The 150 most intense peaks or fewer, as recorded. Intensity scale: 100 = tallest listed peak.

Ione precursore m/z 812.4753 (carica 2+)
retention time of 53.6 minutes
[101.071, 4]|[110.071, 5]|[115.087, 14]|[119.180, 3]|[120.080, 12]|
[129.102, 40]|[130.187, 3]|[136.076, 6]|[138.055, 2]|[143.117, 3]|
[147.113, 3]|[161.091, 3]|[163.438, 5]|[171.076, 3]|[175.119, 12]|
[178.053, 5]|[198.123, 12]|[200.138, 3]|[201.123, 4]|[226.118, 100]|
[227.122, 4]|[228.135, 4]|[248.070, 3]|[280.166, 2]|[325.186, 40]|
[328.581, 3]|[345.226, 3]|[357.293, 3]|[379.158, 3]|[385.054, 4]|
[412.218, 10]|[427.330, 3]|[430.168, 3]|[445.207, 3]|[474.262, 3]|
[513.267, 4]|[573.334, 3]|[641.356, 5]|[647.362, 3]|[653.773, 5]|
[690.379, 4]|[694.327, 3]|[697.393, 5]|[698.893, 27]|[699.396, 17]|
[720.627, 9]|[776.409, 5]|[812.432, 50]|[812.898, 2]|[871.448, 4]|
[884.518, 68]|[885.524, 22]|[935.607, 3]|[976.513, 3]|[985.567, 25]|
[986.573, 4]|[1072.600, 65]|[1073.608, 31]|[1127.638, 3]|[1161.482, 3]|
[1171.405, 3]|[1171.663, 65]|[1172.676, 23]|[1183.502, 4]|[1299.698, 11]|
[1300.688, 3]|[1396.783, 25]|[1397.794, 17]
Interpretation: KVPQVSTPTLVEVAR
Confidence in the match: near certain
Elemental formula: C72H126N20O22
Precursor error: +0.3 ppm
Backbone bonds with an ion: 9 of 14
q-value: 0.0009
Assigned peaks:
- y1 +R, 175.119
- y3 +VA, 345.226
- y4 +E, 474.262
- y5 +V, 573.334
- y8 +PTL, 884.518
- y9 +T, 985.567
- y10 +S, 1072.600
- y11 +V, 1171.663
- y13 +PQ, 1396.783
- y13 2+, 698.893
- y12-H2O 2+, 641.356
- y13-NH3 2+, 690.379
- internal PQ-CO, 198.123
- internal QV-CO, 200.138
- internal PQ, 226.118
- internal QV, 228.135
- internal VPQ, 325.186
- internal PQVS, 412.218
- internal PQVST, 513.267
- imm. Q, 101.071
- internal PQ isotope, 227.122
- y13 2+ isotope, 699.396
- y8 isotope, 885.524
- y9 isotope, 986.573
- y10 isotope, 1073.608
- y11 isotope, 1172.676
- y13 isotope, 1397.794

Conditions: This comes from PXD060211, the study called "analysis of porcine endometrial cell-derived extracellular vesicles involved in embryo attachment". Sample source (organism): Sus scrofa domesticus. Sample details: strain: primary endometrial cells; material: extracellular vesicles from cell culture medium; medium: DMEM without fetal bovine serum. Proteolysis: trypsin. The mass spectrometer was Q Exactive.